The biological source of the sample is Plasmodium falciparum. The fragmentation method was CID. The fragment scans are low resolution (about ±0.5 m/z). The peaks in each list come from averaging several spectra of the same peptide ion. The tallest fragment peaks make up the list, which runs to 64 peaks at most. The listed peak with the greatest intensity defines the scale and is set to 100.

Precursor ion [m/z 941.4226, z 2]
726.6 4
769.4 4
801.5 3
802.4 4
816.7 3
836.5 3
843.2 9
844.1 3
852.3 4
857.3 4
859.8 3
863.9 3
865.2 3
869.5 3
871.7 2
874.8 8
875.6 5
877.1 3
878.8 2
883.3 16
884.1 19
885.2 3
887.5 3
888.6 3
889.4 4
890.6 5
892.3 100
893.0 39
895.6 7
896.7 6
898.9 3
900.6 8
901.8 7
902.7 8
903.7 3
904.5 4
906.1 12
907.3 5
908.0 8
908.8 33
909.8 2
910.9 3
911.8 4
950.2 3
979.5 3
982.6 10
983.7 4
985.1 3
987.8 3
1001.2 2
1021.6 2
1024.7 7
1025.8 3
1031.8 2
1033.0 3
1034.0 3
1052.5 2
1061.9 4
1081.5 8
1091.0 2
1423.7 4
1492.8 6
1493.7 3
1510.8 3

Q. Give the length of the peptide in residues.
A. Residues: 15.

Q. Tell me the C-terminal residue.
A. It is lysine (K).

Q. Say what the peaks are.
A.
y_7	895.6
y_8 +S	982.6
y_9 +V	1081.5
y_12 +LND	1423.7
b_6	801.5
b_7 +V	900.6
y_13-H3PO4	1492.8
b_7-H3PO4	802.4
b_7-NH3	883.3
b_8-H3PO4	889.4
b_9-H3PO4	1052.5
parent-H3PO4++	892.3
y_8 13C	983.7
y_13-H3PO4 13C	1493.7

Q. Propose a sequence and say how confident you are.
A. YKS[Phospho]LNDVSYQNNQTK, probability 99%

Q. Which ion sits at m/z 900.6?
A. The ion b_7 gives the peak at m/z 900.6; it corresponds to the first 7 residues (YKSLNDV), charge 1+.

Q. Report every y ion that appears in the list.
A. y7, y8, y9 and y12.